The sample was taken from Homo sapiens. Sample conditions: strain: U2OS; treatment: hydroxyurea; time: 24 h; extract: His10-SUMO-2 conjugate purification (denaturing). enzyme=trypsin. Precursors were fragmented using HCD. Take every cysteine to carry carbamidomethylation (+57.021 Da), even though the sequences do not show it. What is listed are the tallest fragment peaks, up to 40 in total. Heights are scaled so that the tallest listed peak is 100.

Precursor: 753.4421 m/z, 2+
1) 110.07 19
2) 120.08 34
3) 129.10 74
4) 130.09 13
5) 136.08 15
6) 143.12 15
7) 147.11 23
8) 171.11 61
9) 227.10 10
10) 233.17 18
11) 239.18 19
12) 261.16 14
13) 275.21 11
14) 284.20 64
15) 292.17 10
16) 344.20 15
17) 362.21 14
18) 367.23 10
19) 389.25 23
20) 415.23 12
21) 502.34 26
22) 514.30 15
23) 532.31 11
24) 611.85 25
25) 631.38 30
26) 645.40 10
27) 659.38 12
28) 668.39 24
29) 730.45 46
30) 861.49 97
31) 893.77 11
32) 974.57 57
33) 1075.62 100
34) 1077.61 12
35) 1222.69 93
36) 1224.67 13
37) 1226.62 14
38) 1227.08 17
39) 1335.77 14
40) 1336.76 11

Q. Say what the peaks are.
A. 120.08 Imm-F | 129.10 y1-H2O | 130.09 y1-NH3 | 143.12 a2 | 147.11 y1 | 171.11 b2 | 233.17 int(IF-CO) | 261.16 int(IF) | 275.21 y2 | 284.20 b3 | 344.20 int(IFT-H2O) | 362.21 int(IFT) | 389.25 y3 | 502.34 y4 | 514.30 b5-H2O | 532.31 b5 | 611.85 y10(2+) | 631.38 y5 | 645.40 b6 | 659.38 y11-H2O(2+) | 668.39 y11(2+) | 730.45 y6 | 861.49 y7 | 974.57 y8 | 1075.62 y9 | 1222.69 y10 | 1335.77 y11

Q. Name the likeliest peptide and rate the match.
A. {"VAIFTLMVEINKK": "secure, 99%"}

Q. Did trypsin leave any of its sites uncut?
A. 1, namely after K12.

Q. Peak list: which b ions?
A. b2, b3, b5 and b6.

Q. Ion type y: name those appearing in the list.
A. y1, y2, y3, y4, y5, y6, y7, y8, y9, y10 and y11.